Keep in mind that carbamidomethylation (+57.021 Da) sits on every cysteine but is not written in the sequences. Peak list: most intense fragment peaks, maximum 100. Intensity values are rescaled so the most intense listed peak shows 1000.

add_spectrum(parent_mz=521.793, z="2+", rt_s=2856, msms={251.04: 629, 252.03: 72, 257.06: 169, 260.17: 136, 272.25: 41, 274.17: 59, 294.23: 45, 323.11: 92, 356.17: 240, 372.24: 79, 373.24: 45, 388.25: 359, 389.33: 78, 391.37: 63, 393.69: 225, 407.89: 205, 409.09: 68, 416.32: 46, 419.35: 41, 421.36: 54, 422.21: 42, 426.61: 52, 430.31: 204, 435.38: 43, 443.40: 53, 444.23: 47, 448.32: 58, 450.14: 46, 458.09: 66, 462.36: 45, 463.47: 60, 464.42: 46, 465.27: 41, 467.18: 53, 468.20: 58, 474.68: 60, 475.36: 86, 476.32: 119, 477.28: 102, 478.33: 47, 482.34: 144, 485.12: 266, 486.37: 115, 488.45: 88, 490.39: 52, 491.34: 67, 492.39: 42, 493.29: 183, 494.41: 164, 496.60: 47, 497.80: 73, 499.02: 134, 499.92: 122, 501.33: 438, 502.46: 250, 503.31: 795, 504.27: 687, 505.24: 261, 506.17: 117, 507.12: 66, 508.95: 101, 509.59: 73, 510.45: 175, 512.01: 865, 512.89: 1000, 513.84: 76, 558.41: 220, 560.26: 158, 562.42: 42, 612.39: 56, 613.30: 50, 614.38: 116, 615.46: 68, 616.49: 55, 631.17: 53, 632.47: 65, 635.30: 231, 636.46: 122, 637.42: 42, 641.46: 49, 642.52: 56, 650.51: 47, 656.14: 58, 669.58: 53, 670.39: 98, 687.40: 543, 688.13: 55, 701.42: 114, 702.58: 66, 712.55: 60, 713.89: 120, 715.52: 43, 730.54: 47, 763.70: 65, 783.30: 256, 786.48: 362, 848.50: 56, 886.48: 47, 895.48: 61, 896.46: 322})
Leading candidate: [Formyl]-EVVEQGLLK - very likely, 85%
Formula: C46H79N11O16
Calculated monoisotopic mass: 1041.5706 Da
Species: Homo sapiens
Order not shown by the fragments: E1-V2
Ion assignments:
mz,ion
257.06,b2
260.17,y2
356.17,b3
373.24,y3
393.69,y7++
430.31,y4
467.18,b4-H2O
485.12,b4
512.89,prec-H2O++
558.41,y5
670.39,y6-NH3 or b6
687.40,y6
783.30,b7
786.48,y7
896.46,b8

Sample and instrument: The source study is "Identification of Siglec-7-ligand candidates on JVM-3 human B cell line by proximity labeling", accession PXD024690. Sample from Homo sapiens. Siglec-7-Fc/anti-FLAG-HRP proximity biotin-tyramide labeling of JVM-3 cells; streptavidin pull-down, short SDS-PAGE, in-gel trypsin digestion; LC-MS/MS on Orbitrap Elite. Sample conditions: strain: JVM-3; material: cells; treatment: Siglec-7(R124A)-Fc binding-deficient control bait; extract: streptavidin pull-down of proximity-biotinylated proteins. enzyme=trypsin. Mass spectrometer LTQ Orbitrap Elite, fragmentation CID. Fragments were measured at unit resolution, so match them within 0.5 m/z.